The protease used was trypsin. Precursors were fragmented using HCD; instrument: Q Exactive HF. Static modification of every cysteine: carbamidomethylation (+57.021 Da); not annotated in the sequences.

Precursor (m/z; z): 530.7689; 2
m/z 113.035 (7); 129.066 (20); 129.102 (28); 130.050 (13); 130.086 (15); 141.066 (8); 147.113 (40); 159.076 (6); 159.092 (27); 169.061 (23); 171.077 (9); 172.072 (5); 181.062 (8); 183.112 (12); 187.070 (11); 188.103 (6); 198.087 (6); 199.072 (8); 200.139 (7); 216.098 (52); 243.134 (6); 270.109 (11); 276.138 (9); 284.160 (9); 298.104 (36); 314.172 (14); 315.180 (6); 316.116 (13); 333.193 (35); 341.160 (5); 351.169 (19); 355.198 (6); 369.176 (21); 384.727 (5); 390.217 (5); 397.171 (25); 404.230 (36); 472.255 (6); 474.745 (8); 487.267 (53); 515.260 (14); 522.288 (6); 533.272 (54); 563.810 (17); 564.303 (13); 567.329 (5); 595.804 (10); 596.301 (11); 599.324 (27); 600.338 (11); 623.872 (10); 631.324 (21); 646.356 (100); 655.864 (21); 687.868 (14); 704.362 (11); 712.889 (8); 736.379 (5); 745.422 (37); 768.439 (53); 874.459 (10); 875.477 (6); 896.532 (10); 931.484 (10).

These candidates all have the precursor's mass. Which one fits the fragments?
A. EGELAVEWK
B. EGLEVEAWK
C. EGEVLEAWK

Answer: C (EGEVLEAWK). For the b and y ions, the match counts are 7 for A, 7 for B and 10 for C.

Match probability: 0.99
Annotated peaks: [(147.11, "y1 +K"), (333.19, "y2 +W"), (404.23, "y3 +A"), (533.27, "y4 +E"), (646.36, "y5 +L"), (745.42, "y6 +V"), (874.46, "y7 +E"), (931.48, "y8 +G"), (187.07, "b2 +EG"), (316.12, "b3 +E"), (129.10, "y1-H2O"), (130.09, "y1-NH3"), (315.18, "y2-H2O"), (515.26, "y4-H2O"), (169.06, "b2-H2O"), (298.10, "b3-H2O"), (397.17, "b4-H2O"), (159.08, "a2"), (243.13, "int LE"), (314.17, "int LEA"), (159.09, "imm W")]
Probable co-eluting peptide: TNLAM(+15.99)M(+15.99)KPALPGWK (3+, m/z 530.61): b2 216.10, y3 390.22, y4 487.27, y7 768.44, y8 896.53